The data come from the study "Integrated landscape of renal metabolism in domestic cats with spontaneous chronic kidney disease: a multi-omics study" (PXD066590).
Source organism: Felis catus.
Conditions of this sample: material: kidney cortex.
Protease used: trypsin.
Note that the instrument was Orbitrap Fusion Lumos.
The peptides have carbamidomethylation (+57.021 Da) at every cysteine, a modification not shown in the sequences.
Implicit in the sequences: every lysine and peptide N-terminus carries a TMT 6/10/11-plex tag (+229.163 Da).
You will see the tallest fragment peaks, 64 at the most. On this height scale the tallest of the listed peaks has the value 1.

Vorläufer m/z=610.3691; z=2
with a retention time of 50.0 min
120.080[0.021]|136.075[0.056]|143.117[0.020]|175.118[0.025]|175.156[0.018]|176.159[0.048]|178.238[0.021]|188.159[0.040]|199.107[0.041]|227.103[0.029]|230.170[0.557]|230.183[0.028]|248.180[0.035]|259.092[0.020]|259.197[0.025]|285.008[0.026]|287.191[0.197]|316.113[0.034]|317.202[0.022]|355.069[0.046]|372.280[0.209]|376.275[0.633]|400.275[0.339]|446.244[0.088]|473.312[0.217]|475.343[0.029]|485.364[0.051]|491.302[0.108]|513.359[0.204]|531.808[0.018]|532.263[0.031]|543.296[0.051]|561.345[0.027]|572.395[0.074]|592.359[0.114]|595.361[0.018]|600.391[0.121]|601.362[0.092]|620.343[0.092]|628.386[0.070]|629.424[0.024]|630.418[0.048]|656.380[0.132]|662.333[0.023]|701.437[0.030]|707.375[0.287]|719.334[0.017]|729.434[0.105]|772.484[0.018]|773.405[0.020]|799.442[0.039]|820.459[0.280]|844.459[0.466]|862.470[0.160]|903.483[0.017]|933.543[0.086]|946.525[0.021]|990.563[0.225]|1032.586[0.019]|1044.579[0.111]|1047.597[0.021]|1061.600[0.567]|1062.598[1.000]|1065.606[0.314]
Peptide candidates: {"GLLDESK": "40%", "LGLDESK": "20%", "LGELSDK": "15%"}
Precursor neutral mass: 1218.724 Da
Interpreted peaks (top candidate): y1 at 376.275, tag ion at 230.170, b6 at 844.459, b2 at 400.275, y4 at 707.375, y5 at 820.459, a2 at 372.280, b3 at 513.359, b1 at 287.191, a4 at 600.391, prec-18^2 at 601.362, y6 at 933.543, b4 at 628.386, a3 at 485.364, a1 at 259.197